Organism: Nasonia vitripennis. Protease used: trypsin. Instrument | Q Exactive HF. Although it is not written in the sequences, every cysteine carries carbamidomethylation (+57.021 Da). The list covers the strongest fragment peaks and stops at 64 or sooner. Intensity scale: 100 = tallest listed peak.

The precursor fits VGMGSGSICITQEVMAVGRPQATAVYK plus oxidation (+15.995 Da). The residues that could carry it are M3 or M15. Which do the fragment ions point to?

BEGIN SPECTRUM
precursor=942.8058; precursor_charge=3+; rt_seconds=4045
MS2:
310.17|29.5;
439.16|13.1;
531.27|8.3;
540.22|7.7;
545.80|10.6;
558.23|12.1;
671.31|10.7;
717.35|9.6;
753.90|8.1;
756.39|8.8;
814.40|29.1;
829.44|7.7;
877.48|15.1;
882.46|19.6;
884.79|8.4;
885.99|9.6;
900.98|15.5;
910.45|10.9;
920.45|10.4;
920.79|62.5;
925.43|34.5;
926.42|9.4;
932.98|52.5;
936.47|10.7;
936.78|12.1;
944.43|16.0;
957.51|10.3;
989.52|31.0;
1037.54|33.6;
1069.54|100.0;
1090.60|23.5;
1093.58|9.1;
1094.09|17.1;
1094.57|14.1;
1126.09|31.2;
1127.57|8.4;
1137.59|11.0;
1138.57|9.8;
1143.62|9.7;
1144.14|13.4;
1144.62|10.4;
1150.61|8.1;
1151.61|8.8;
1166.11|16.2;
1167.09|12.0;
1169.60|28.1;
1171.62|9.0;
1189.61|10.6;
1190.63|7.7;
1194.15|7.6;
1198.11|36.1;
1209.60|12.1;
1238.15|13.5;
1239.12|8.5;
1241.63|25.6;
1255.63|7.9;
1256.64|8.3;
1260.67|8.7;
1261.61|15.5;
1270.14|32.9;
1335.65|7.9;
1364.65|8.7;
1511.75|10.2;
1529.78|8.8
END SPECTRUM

Compatible with y17(2+) at 932.98, y19(2+) at 1069.54 and y22(2+) at 1198.11: M15. Not compatible: M3. The modified site is M15, giving VGMGSGSICITQEVM(ox)AVGRPQATAVYK.

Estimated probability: 99%
Assignments: 1069.54 is y19(2+); 932.98 is y17(2+); 1198.11 is y22(2+); 1037.54 is y19-CH4SO(2+); 1270.14 is y24(2+); 1126.09 is y20(2+); 989.52 is y18(2+); 310.17 is y2; 1169.60 is y21(2+); 1241.63 is y23(2+); 1090.60 is y10; 882.46 is y16(2+); 1166.11 is y22-CH4SO(2+); 944.43 is b10-H2O; 900.98 is y17-CH4SO(2+); 1261.61 is y24-NH3(2+); 877.48 is y8; 558.23 is b7-H2O; 936.78 is parent-H2O(3+); 1209.60 is b24(2+); 1137.59 is y21-CH4SO(2+); 671.31 is b8-H2O; 1189.61 is y22-NH3(2+); 545.80 is y10(2+); 753.90 is y14(2+); 1335.65 is y25(2+)